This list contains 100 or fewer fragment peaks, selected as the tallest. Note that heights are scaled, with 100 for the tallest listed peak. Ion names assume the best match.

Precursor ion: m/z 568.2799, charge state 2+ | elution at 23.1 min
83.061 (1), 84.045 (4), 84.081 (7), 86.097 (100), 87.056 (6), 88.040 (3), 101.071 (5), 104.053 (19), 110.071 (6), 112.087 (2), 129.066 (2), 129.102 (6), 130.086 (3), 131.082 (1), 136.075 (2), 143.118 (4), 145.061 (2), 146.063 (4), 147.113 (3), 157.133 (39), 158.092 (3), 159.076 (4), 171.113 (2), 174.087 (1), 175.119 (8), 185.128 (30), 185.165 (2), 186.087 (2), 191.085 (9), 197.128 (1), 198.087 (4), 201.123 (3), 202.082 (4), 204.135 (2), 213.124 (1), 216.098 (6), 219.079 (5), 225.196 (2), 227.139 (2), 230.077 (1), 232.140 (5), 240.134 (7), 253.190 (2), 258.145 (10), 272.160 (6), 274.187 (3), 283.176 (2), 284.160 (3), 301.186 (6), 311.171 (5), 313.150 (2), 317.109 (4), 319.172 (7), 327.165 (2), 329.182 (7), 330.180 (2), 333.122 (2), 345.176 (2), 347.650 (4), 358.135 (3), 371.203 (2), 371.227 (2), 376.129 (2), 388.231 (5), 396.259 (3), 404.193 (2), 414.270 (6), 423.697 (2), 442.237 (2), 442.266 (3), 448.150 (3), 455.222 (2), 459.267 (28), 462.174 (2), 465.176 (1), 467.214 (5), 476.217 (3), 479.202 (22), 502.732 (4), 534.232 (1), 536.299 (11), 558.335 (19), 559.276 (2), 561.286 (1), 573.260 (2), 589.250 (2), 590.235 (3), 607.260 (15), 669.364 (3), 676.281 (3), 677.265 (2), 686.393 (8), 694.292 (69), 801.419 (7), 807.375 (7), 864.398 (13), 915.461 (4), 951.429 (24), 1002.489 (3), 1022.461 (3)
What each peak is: 86.097 is Imm-L/I, 694.292 is y6, 157.133 is a2, 185.128 is b2, 951.429 is y9, 479.202 is y4, 607.260 is y5, 864.398 is y8, 258.145 is int SGL, 175.119 is y1, 329.182 is b4, 807.375 is y7, 319.172 is y3, 240.134 is int SGL-H2O, 272.160 is b3, 216.098 is int SQ, 414.270 is a5, 301.186 is a4, 232.140 is y2, 101.071 is Imm-Q, 311.171 is b4-H2O, 467.214 is y9-H2O++, 84.045 is Imm-Q-NH3, 198.087 is int SQ-H2O, 502.732 is y10-H2O++, 143.118 is int GL-CO, 347.650 is y6++, 159.076 is int AS, 590.235 is y5-NH3, 476.217 is y9++, 1022.461 is y10, 442.266 is b5, 676.281 is y6-H2O, 201.123 is int LS, 158.092 is y1-NH3, 677.265 is y6-NH3, 462.174 is y4-NH3, 345.176 is int SGLS, 423.697 is y8-H2O++, 404.193 is y7++, 145.061 is int SG, 559.276 is precursor-H2O++, 112.087 is Imm-R-NH3, 589.250 is y5-H2O, 376.129 is int SQC(+57.02), 171.113 is int GL, 131.082 is int AS-CO
What it could be:
  LASGLSQC(+57.02)SGR (very high)
Mods: carbamidomethylation on C8 | Formula: C44H78N16O17S | Monoisotopic mass: 1134.5452 Da | Precursor mass error: +0.1 ppm | Matched intensity: 68% | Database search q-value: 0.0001 | Protein: Soluble scavenger receptor cysteine-rich domain-containing protein SSC5D (LOC115573554, A0A671VSY4) | Neutral mass: 1134.545 Da

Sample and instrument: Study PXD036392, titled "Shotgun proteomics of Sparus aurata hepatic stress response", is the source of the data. Sample from Sparus aurata. Conditions of this sample: material: liver; trial: net handling; time: 45 days. Protease: trypsin. Analysis was carried out on Q Exactive.